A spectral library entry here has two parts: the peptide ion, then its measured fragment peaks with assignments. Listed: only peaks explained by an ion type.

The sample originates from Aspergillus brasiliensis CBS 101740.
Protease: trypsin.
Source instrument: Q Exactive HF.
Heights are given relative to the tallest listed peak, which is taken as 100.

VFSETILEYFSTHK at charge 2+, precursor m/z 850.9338
120.081, 77 (imm(F))
136.076, 22 (imm(Y))
219.149, 61 (a2)
247.143, 44 (b2)
284.171, 31 (y2)
300.117, 23 (internal SET-18)
318.129, 17 (internal SET)
334.179, 16 (b3)
472.251, 24 (y4)
546.261, 18 (b5-18)
619.313, 30 (y5)
782.384, 37 (y6)
911.425, 48 (y7)
1024.511, 100 (y8)
1137.575, 29 (y9)
1238.659, 24 (y10)
1454.691, 32 (y12)
Match probability: 99%